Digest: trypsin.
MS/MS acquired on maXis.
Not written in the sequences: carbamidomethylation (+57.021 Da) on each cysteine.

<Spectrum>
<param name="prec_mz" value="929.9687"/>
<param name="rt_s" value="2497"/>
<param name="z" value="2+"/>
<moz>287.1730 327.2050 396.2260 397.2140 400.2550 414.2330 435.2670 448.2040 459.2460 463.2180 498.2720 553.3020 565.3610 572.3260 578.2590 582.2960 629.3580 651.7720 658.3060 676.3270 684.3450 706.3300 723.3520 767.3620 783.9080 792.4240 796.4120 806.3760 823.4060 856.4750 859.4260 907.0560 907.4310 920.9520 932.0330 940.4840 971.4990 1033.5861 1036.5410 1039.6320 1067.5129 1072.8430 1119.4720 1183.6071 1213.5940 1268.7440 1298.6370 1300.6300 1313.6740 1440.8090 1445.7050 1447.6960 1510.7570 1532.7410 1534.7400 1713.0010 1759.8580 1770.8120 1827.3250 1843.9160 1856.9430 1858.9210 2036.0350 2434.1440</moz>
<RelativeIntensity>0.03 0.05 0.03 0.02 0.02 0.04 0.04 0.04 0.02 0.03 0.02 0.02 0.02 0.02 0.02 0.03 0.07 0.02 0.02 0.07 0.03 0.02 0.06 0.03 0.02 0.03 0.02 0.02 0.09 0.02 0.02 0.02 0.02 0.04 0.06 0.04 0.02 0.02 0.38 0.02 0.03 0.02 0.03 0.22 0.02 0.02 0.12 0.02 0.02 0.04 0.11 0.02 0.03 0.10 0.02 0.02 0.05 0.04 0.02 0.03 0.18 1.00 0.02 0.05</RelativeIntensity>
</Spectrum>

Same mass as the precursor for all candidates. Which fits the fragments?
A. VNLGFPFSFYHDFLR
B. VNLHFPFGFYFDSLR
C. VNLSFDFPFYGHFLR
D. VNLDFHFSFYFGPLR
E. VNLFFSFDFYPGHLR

C, namely VNLSFDFPFYGHFLR.

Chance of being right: 99%
Peak labels:
- 435.2670: y3
- 572.3260: y4
- 629.3580: y5
- 792.4240: y6
- 1036.5410: y8
- 1183.6071: y9
- 1298.6370: y10
- 1445.7050: y11
- 723.3520: y11++
- 1532.7410: y12
- 1759.8580: y14
- 327.2050: b3
- 414.2330: b4
- 676.3270: b6
- 823.4060: b7
- 1067.5129: b9
- 396.2260: b4-H2O
- 397.2140: b4-NH3
- 806.3760: b7-NH3
- 920.9520: precursor-H2O++
- 1858.9210: precursor
- 463.2180: LSFD internal